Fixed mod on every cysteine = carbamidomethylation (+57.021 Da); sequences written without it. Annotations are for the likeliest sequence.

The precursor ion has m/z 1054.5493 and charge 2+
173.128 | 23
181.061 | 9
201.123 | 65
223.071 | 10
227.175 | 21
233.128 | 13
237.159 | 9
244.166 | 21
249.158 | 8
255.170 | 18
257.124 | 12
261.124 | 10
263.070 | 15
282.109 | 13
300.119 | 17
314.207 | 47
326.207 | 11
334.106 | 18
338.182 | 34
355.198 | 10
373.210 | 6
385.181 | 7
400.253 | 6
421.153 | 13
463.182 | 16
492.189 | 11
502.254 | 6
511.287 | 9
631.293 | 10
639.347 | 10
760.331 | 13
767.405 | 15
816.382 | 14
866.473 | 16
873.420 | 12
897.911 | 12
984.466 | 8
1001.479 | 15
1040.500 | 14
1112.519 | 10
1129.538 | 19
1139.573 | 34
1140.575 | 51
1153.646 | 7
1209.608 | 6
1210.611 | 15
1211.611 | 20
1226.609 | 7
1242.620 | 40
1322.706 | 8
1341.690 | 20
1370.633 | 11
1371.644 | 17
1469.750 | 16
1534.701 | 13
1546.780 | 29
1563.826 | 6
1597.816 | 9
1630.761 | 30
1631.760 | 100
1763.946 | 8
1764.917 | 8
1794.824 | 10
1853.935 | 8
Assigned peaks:
| m/z | ion |
|---|---|
| 244.166 | y2 +PK |
| 373.210 | y3 +E |
| 502.254 | y4 +E |
| 631.293 | y5 +E |
| 760.331 | y6 +E |
| 873.420 | y7 +L |
| 1001.479 | y8 +Q |
| 1129.538 | y9 +Q |
| 1242.620 | y10 +L |
| 1341.690 | y11 +V |
| 1469.750 | y12 +Q |
| 1597.816 | y13 +Q |
| 1853.935 | y16 +AGQ |
| 255.170 | b2 +[Acetyl]-LV |
| 326.207 | b3 +A |
| 511.287 | b5 +GQ |
| 639.347 | b6 +Q |
| 767.405 | b7 +Q |
| 866.473 | b8 +V |
| 355.198 | y3-H2O |
| 1112.519 | y9-NH3 |
| 237.159 | b2-H2O |
| 227.175 | a2 |
| 257.124 | int. AGQ |
| 385.181 | int. QQQ |
Shortlist:
- [Acetyl]-LVAGQQQVLQQLEEEEPK (fairly high)
Modified residues: acetylation on the N-terminus
Calculated mass: 2107.0797 Da
Explained intensity: 31%
Organism: Mus musculus
Precursor neutral mass: 2107.084 Da

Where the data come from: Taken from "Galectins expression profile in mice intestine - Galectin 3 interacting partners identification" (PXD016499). The sample is from Mus musculus. Experimental condition: strain: C57BL/6; material: jejunum enterocytes. enzyme=trypsin. Fragmentation technique: HCD.